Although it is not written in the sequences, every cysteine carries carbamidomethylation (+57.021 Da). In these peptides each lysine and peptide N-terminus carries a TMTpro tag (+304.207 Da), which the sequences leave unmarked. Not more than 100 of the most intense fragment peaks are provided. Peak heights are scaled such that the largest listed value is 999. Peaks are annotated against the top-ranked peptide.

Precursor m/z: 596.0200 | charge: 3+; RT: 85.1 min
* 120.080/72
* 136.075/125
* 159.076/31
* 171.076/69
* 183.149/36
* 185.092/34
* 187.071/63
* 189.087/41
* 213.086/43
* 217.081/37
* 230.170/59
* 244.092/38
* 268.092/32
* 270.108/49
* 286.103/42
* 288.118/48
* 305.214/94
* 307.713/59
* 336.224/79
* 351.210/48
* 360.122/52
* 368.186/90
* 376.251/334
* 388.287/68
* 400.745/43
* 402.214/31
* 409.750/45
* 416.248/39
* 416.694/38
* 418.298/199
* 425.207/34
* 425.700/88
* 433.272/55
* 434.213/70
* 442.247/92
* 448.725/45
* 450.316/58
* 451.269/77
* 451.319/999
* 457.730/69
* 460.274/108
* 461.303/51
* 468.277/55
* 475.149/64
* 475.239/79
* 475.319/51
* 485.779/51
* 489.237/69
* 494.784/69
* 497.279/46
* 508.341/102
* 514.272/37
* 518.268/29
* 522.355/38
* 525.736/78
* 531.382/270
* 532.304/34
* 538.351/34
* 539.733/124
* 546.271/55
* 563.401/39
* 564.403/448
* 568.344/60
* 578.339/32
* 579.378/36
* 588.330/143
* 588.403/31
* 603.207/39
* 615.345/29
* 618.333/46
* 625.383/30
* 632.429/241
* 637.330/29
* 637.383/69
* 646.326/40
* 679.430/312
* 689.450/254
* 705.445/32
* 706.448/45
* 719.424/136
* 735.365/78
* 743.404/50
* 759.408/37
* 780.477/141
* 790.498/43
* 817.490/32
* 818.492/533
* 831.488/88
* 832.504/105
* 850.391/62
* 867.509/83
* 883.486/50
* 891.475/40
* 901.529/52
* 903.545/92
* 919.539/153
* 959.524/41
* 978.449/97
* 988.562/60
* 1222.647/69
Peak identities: 451.32 y1, 564.40 y2, 679.43 y3, 780.48 y4, 867.51 y5, 418.30 b1, 531.38 b2, 632.43 b3, 689.45 b4, 818.49 b5, 919.54 b6, 1222.65 b9, 901.53 b6-H2O, 988.56 b7-H2O, 790.50 a5, 159.08 internal TG, 171.08 internal TS-H2O, 187.07 internal GE, 189.09 internal TS, 217.08 internal TD, 270.11 internal TGE-H2O, 288.12 internal TGE, 305.21 whole tag
Best hit: LLTGETSTDLK
Confidence: 99%
Chemical formula: C66[13C]14H138N14[15N]4O26; Theoretical neutral mass: 1785.0381 Da; Error: +0.1 ppm; Share of listed intensity explained: 47%; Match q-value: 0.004; Protein: U5 small nuclear ribonucleoprotein 200 kDa helicase (SNRNP200, O75643); Protein positions: 1407-1417

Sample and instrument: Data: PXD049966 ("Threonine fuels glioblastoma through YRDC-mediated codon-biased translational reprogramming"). Sampled organism(s): Homo sapiens. The sample: strain: GSC456; material: glioblastoma stem cells; health: glioblastoma; fraction: 04. Peptides were produced with trypsin as the protease. The measurements used Orbitrap Fusion Lumos as the mass spectrometer and HCD for fragmentation.